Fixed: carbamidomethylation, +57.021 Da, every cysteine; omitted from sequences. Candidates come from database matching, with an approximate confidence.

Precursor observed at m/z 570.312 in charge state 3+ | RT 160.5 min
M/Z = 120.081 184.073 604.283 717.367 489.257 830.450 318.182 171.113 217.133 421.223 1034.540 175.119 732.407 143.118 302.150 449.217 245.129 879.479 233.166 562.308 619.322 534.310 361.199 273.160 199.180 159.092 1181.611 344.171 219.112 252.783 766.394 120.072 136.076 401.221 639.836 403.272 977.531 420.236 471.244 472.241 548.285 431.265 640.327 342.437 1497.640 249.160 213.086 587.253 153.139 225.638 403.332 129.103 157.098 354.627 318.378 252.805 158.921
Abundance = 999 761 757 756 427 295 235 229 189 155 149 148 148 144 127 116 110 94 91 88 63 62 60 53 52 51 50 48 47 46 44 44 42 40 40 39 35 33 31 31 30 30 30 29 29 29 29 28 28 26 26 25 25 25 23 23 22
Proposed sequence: VAFLPFGFLIDQWR 99%
Modifications: none; Molecular formula: C86H121N19O18; Calculated monoisotopic mass: 1707.9137 Da; Intensity explained: 70%; Cleavages seen: 12 of 13; Residues whose order the peaks leave open: V1-A2
Peak annotations:
imm(F)	120.08
a2	143.12
imm(W)	159.09
b2	171.11
y1	175.12
AF internal	219.11
y3^2	245.13
PFG internal	302.15
b3	318.18
y2-NH3	344.17
y2	361.20
a4	403.27
b4	431.27
PFGF internal	449.22
y3-H2O	471.24
y3	489.26
y4-NH3	587.25
y4	604.28
y10^2	639.84
y5	717.37
b7	732.41
y6	830.45
b8	879.48
y8	1034.54
y9	1181.61

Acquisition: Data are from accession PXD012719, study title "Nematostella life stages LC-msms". Taxonomy: Nematostella vectensis. The protease here was trypsin. Recorded with HCD fragmentation (instrument: Q Exactive).